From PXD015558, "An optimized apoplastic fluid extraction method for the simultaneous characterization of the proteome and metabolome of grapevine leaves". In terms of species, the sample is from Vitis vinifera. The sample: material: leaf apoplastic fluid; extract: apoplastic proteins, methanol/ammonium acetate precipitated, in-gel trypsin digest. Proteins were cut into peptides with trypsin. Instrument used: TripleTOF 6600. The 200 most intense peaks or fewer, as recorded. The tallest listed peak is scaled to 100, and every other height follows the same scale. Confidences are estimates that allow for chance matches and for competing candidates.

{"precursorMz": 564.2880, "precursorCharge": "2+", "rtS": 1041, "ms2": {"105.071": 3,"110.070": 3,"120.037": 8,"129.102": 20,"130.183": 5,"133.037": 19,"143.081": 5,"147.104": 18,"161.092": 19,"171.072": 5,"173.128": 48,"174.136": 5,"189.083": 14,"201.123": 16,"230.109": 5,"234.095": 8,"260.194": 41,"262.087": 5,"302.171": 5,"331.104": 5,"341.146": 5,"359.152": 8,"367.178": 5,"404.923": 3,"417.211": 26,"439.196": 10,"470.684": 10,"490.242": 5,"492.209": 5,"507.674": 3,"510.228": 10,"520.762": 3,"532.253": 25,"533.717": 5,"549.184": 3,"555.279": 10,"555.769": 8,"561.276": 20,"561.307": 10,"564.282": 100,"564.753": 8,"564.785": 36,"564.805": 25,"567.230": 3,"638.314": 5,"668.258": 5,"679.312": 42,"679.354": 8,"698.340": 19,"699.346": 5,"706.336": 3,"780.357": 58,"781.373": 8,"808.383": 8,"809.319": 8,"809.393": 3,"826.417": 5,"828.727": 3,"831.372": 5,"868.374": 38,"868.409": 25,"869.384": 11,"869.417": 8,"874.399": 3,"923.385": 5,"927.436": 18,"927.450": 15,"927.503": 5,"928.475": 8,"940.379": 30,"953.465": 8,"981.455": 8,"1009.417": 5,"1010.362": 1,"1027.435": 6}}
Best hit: SLTQHADDLK 99%
PTMs: none
Elemental formula: C47H78N14O18
Bonds covered: 8 of 9
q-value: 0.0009
Measured neutral mass: 1126.561 Da
Assigned peaks:
564.282: p²⁺
173.128: a2
260.194: y2
868.374: b8
564.785: p²⁺ isotope
129.102: y1-H2O
561.276: y5
698.340: y6
201.123: b2
927.450: y8
869.384: b8 isotope
555.279: p-H2O²⁺
555.769: p-NH3²⁺
808.383: y7-H2O
953.465: a9
981.455: b9
302.171: b3
490.242: y4
638.314: b6
699.346: y6 isotope
826.417: y7
110.070: H immonium
520.762: y9²⁺
809.393: y7-H2O isotope
Another precursor seems to contribute: TSC[Carbamidomethyl]TFDANGR/2 at m/z 564.74, with b2 189.083, y4 417.211, y6 679.312, y7 780.357, y8 940.379